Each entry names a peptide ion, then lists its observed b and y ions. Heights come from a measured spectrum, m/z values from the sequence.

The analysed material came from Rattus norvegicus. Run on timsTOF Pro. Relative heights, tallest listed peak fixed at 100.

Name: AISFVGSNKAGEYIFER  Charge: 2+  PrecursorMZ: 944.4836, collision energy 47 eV
272.160 = 59 <b3>
304.162 = 52 <y2>
419.229 = 64 <b4>
451.230 = 74 <y3>
518.297 = 40 <b5>
564.314 = 61 <y4>
575.319 = 42 <b6>
662.351 = 28 <b7>
727.377 = 64 <y5>
776.394 = 16 <b8>
856.420 = 26 <y6>
904.489 = 2 <b9>
913.441 = 100 <y7>
975.526 = 15 <b10>
984.479 = 84 <y8>
1032.547 = 6 <b11>
1112.573 = 16 <y9>
1161.590 = 4 <b12>
1226.616 = 4 <y10>
1313.648 = 17 <y11>
1324.653 = 2 <b13>
1370.670 = 14 <y12>
1437.737 = 11 <b14>
1469.738 = 20 <y13>
1584.806 = 2 <b15>
1616.807 = 7 <y14>
1703.839 = 7 <y15>

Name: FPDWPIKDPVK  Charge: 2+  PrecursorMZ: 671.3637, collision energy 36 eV
343.234 = 98 <y3>
360.155 = 82 <b3>
458.261 = 56 <y4>
546.235 = 93 <b4>
586.356 = 71 <y5>
699.440 = 27 <y6>
756.372 = 42 <b6>
796.493 = 100 <y7>
884.466 = 47 <b7>
982.572 = 56 <y8>
999.493 = 43 <b8>
1096.546 = 59 <b9>
1097.599 = 56 <y9>

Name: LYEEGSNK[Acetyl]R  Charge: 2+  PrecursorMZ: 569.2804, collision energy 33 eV
277.155 = 21 <b2>
345.224 = 10 <y2>
406.197 = 12 <b3>
459.267 = 11 <y3>
535.240 = 12 <b4>
546.299 = 19 <y4>
592.261 = 19 <b5>
603.321 = 50 <y5>
679.293 = 10 <b6>
732.363 = 56 <y6>
861.406 = 100 <y7>
1024.469 = 12 <y8>

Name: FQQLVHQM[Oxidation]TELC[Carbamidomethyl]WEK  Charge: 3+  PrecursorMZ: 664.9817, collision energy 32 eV
404.193 = 64 <b3>
689.300 = 84 <y10^2>
735.349 = 51 <y5>
753.404 = 66 <b6>
859.395 = 100 <b13^2>
859.405 = 77 <y13^2>
864.392 = 58 <y6>
1112.475 = 9 <y8>

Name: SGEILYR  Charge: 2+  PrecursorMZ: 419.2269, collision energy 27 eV
274.103 = 32 <b3>
338.182 = 16 <y2>
387.187 = 19 <b4>
451.266 = 63 <y3>
564.350 = 100 <y4>
663.335 = 13 <b6>
693.393 = 24 <y5>
750.414 = 8 <y6>

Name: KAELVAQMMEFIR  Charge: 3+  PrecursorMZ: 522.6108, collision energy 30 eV
348.181 = 59 <y5^2>
435.271 = 50 <y3>
442.266 = 31 <b4>
541.334 = 100 <b5>
564.314 = 42 <y4>
612.372 = 38 <b6>
695.354 = 25 <y5>
696.357 = 28 <b12^2>
740.430 = 56 <b7>
826.395 = 23 <y6>
871.471 = 15 <b8>
954.454 = 14 <y7>

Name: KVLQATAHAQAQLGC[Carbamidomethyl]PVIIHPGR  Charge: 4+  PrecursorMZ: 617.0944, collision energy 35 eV
290.172 = 26 <y5^2>
329.193 = 34 <y3>
425.251 = 22 <b8^2>
444.774 = 24 <y8^2>
460.769 = 22 <b9^2>
466.252 = 56 <y4>
469.313 = 19 <b4>
524.790 = 17 <y9^2>
524.799 = 33 <b10^2>
540.350 = 17 <b5>
560.317 = 19 <b11^2>
579.336 = 90 <y5>
624.346 = 21 <b12^2>
641.398 = 14 <b6>
673.872 = 14 <y12^2>
680.888 = 60 <b13^2>
692.420 = 100 <y6>
709.390 = 20 <y13^2>
709.399 = 26 <b14^2>
712.435 = 23 <b7>
773.420 = 16 <y14^2>
789.414 = 63 <b15^2>
791.489 = 21 <y7>
849.494 = 10 <b8>
887.475 = 18 <b17^2>
888.541 = 50 <y8>
920.531 = 6 <b9>
999.029 = 17 <y19^2>
1048.572 = 11 <y9>
1048.590 = 28 <b10>
1063.058 = 14 <y20^2>
1105.594 = 11 <y10>
1119.627 = 11 <b11>
1247.686 = 12 <b12>
1346.736 = 5 <y12>
1417.791 = 6 <b14>

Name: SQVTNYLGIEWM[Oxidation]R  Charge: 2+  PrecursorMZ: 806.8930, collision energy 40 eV
216.098 = 38 <b2>
315.166 = 21 <b3>
322.154 = 16 <y2>
416.214 = 27 <b4>
508.234 = 53 <y3>
530.257 = 27 <b5>
637.276 = 63 <y4>
693.320 = 52 <b6>
750.360 = 22 <y5>
806.404 = 36 <b7>
807.382 = 100 <y6>
863.426 = 15 <b8>
920.466 = 43 <y7>
976.510 = 13 <b9>
1083.529 = 25 <y8>
1105.552 = 3 <b10>
1197.572 = 8 <y9>
1291.632 = 7 <b11>
1298.620 = 18 <y10>
1397.688 = 9 <y11>